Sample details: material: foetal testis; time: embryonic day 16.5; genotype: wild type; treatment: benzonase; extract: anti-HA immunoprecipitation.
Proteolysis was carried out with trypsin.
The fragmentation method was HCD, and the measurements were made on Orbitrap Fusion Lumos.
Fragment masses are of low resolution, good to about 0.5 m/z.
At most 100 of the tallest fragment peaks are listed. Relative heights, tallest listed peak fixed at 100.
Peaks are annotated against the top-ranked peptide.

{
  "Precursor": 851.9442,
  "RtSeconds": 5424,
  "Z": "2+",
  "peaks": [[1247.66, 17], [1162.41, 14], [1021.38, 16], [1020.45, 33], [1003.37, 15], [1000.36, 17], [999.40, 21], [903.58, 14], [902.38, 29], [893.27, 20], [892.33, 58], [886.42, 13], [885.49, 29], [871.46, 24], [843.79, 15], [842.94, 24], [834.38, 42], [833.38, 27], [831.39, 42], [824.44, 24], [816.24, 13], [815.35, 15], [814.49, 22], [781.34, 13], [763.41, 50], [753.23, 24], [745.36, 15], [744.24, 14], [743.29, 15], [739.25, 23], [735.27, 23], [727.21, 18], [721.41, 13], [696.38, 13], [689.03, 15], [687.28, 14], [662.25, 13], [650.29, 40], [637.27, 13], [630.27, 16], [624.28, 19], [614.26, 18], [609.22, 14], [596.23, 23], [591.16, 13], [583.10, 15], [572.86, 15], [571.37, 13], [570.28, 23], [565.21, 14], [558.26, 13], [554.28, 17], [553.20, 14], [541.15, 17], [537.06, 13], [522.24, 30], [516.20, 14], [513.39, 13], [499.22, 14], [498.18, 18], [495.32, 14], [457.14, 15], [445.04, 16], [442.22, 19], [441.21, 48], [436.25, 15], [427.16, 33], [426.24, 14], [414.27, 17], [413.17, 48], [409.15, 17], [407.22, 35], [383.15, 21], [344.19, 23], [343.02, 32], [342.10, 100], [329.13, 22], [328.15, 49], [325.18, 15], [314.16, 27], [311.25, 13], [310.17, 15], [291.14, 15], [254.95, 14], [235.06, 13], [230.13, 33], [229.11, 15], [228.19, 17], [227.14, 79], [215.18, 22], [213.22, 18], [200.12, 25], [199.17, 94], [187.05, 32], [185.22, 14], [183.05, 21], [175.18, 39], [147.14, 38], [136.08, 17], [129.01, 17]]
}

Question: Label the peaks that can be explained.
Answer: y1 = 175.18; a2 = 199.17; b2 = 227.14; b3-H2O = 310.17; b3 = 328.15; y3 = 407.22; y4 = 522.24; b5-NH3 = 553.20; b5 = 570.28; y10++ = 624.28; y5 = 650.29; y6-H2O = 745.36; y6 = 763.41; precursor-H2O++ = 842.94; y7 = 892.33; y7 iso1 = 893.27; y8 = 1020.45; y8 iso1 = 1021.38; y10 = 1247.66

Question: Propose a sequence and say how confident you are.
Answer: {"ILTQNIQEIQDTMR": 0.99}

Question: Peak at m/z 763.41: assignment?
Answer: Peak m/z 763.41 -> y6: the last 6 residues (IQDTMR), charge 1+.

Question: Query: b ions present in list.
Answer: b2, b3 and b5.

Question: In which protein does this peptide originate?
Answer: LINE-1 retrotransposable element ORF1 protein (C6EQK5), residues 130 to 143.

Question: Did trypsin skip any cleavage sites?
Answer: Missed cleavages: none.